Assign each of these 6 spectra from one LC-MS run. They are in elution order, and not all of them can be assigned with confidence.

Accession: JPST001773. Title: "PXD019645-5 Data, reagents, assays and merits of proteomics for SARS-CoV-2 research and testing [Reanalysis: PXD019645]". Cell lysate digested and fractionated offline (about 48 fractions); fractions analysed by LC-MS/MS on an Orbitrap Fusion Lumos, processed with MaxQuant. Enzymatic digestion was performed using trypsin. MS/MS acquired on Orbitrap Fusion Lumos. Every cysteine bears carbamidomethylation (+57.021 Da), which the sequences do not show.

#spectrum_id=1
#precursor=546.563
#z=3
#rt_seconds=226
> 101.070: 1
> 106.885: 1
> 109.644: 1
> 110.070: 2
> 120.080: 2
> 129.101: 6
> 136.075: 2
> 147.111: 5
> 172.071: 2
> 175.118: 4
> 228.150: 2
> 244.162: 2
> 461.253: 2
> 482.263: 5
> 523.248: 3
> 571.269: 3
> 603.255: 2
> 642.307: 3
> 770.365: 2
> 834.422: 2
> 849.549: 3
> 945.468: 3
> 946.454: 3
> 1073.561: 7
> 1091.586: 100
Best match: GNM(ox)NCGAFQAHQMR (highly likely, 90%)
Modifications: oxidation on M3
Bond coverage: 7 of 13
Residues whose order the peaks leave open: G1-N2, M3-N4, G6-F8, H11-M13
Peak annotations: y1 175.118; y4 571.269; y5 642.307; y6 770.365; y9++ 523.248; y10++ 603.255; b2 172.071; immonium Q 101.070; immonium H 110.070; immonium F 120.080

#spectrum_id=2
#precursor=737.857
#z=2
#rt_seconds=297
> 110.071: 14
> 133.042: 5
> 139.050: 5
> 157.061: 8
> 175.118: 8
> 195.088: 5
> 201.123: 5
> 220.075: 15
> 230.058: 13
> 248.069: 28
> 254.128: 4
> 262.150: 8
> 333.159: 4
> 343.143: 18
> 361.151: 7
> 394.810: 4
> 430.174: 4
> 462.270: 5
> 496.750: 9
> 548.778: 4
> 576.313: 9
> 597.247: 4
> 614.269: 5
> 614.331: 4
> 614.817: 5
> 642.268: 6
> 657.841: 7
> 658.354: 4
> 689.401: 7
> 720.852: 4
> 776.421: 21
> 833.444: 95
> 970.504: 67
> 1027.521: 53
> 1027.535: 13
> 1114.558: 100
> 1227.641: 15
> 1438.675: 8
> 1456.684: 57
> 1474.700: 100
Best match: CSISGHGSLNSISR (almost certain, 99%)
Modifications: only the fixed ones
Bond coverage: 12 of 13
Residues whose order the peaks leave open: S11-I12
Peak annotations: y1 175.118; y2 262.150; y4 462.270; y5 576.313; y6 689.401; y7 776.421; y8 833.444; y9 970.504; y10 1027.521; y11 1114.558; y12 1227.641; y12++ 614.331; y13++ 657.841; b2 248.069; b3 361.151; b6 642.268; y11-H2O++ 548.778; b2-H2O 230.058; b3-H2O 343.143; b4-H2O 430.174; a1 133.042; a2 220.075; a3 333.159; a6 614.269; prec 1474.700; internal GH 195.088; internal SI 201.123; immonium H 110.071

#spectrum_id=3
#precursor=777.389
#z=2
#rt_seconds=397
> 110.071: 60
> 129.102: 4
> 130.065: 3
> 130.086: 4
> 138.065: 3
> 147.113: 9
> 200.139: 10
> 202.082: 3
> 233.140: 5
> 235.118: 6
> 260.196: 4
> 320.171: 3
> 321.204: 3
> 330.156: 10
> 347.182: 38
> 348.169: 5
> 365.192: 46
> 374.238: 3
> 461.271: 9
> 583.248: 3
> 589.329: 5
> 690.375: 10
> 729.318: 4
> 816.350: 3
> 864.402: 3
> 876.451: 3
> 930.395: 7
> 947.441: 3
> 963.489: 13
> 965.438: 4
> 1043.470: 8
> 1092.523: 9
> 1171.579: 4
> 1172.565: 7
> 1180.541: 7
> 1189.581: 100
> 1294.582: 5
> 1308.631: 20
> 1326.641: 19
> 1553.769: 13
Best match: NLHPESWTQSNIK (almost certain, 99%)
Modifications: none
Bond coverage: 11 of 12
Residues whose order the peaks leave open: N1-L2
Peak annotations: y1 147.113; y2 260.196; y3 374.238; y4 461.271; y5 589.329; y6 690.375; y7 876.451; y8 963.489; y9 1092.523; y10 1189.581; y11 1326.641; b3 365.192; b7 864.402; b8 965.438; b10 1180.541; b11 1294.582; y1-H2O 129.102; y1-NH3 130.086; y10-H2O 1171.579; y10-NH3 1172.565; y11-H2O 1308.631; b3-H2O 347.182; b3-NH3 348.169; b8-H2O 947.441; a2 200.139; prec 1553.769; internal SN 202.082; internal HP 235.118; internal PESWTQ 729.318; immonium H 110.071

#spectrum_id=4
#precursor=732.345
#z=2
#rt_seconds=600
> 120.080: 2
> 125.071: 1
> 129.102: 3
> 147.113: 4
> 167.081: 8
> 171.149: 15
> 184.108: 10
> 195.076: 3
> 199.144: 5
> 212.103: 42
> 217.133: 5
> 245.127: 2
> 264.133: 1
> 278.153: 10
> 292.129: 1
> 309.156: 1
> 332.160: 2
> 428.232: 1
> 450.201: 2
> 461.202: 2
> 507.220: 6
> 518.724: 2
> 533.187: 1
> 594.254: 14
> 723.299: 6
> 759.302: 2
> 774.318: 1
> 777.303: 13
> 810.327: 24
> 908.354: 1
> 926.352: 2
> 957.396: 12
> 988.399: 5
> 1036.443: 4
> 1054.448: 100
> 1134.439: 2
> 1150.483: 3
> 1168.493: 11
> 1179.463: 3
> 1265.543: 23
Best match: VVPNPFSESGGDMK (almost certain, 99%)
Modifications: none
Bond coverage: 11 of 13
Residues whose order the peaks leave open: G11-D12
Peak annotations: y1 147.113; y2 278.153; y4 450.201; y5 507.220; y6 594.254; y7 723.299; y8 810.327; y9 957.396; y10 1054.448; y11 1168.493; y12 1265.543; b2 199.144; y1-H2O 129.102; y10-H2O 1036.443; y10-H2O++ 518.724; y11-H2O 1150.483; a2 171.149; internal PN-CO 184.108; internal PN 212.103; internal PF-CO 217.133; internal PF 245.127; internal PNP 309.156; internal PFS 332.160; internal PFSE 461.202; immonium F 120.080

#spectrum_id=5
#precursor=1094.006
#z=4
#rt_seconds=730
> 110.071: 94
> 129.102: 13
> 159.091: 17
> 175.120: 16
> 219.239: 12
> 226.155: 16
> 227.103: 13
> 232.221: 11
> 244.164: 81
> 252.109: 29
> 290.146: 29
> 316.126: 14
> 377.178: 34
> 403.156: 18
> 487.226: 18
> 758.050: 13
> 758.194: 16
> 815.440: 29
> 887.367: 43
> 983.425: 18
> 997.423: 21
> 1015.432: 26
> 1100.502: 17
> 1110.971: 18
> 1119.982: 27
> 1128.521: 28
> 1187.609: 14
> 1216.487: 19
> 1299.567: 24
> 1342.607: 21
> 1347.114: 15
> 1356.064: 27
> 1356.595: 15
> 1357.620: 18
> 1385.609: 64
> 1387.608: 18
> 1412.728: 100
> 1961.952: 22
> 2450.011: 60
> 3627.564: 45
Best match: ENSRPMGDQIQEPESEHGSEPDFLHNPQMQISWLGQPK (highly likely, 90%)
Modifications: none
Bond coverage: 10 of 37
Residues whose order the peaks leave open: E1-R4, P5-D8, Q11-E12, P13-D22, F23-N26, P27-Q28, M29-I31, S32-Q36, P37-K38
Peak annotations: y2 244.164; y7 815.440; y10 1187.609; y12 1412.728; b4 487.226; b8 887.367; b9 1015.432; b10 1128.521; b12 1385.609; b22 2450.011; y1-H2O 129.102; y2-H2O 226.155; b9-H2O 997.423; b20-NH3++ 1110.971; b22-H2O++ 1216.487; b32-H2O 3627.564; a12 1357.620; internal EP 227.103; internal HN 252.109; immonium H 110.071; immonium W 159.091

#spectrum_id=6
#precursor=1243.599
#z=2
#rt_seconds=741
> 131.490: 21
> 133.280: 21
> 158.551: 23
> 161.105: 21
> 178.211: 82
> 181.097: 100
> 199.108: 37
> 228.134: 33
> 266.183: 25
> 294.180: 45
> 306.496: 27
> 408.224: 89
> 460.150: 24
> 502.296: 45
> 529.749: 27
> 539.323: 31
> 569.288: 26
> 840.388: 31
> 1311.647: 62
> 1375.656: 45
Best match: VGAPTIPDSCLPLGM(ox)SQEDNQLK (about even, 60%)
Peak annotations: y4 502.296; y12 1375.656; b3 228.134; b6 539.323; y12-CH4SO 1311.647; b5-H2O 408.224; internal PDSC 460.150